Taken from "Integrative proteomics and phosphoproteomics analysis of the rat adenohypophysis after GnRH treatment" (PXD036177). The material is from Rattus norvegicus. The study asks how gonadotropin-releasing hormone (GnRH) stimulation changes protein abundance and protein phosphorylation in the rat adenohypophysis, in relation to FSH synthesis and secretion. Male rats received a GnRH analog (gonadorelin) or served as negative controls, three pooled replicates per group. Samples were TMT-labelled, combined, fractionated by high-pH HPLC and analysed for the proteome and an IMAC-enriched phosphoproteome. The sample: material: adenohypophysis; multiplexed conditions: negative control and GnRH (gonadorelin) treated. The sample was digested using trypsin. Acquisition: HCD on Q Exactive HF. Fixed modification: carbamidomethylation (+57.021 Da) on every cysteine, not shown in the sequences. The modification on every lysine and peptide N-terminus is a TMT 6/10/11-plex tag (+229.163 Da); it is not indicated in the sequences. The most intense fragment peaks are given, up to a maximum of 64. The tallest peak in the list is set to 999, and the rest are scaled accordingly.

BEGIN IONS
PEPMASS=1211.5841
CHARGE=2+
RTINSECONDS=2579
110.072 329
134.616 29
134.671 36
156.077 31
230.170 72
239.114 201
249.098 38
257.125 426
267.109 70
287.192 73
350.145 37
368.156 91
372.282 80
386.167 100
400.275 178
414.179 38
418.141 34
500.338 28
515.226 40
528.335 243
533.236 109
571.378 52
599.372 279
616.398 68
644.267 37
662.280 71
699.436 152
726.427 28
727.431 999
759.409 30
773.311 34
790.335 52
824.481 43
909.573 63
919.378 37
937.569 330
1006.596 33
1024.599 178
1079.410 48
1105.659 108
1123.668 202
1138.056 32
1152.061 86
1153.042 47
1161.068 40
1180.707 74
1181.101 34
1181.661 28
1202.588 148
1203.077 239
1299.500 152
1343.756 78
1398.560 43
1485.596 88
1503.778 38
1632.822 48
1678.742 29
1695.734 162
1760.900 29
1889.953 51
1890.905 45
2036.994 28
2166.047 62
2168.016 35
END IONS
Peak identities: 257.125: y2, 386.167: y3, 533.236: y4, 662.280: y5, 790.335: y6, 919.378: y7, 1079.410: y8, 1299.500: y10, 1398.560: y11, 1485.596: y12, 1695.734: y14, 287.192: b1, 400.275: b2, 528.335: b3, 599.372: b4, 727.431: b5, 824.481: b6, 937.569: b7, 1024.599: b8, 1123.668: b9, 1343.756: b11, 1503.778: b12, 1632.822: b13, 1760.900: b14, 2036.994: b16, 2166.047: b17, 1152.061: b18^2+, 239.114: y2-H2O, 368.156: y3-H2O, 515.226: y4-H2O, 644.267: y5-H2O, 773.311: y6-NH3, 1006.596: b8-H2O, 1105.659: b9-H2O, 372.282: a2, 500.338: a3, 571.378: a4, 699.436: a5, 909.573: a7, 1202.588: parent-H2O^2+, 1203.077: parent-NH3^2+, 249.098: internal EH-H2O, 267.109: internal EH, 414.179: internal FEH, 418.141: internal CEQ, 110.072: immonium H, 230.170: cleaved tag
Sequences that fit:
* GIQAQPISVGYCEQEFEHT - firm
Mods: only the fixed ones | Formula: C103[13C]4H161N26[15N]O35S | Explained intensity: 90% | Backbone bonds with an ion: 17 of 18 | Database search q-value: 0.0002 | Protein: Beta-hexosaminidase subunit alpha (Hexa, Q641X3) | Protein's organism: Rattus norvegicus | Neutral mass: 2421.154 Da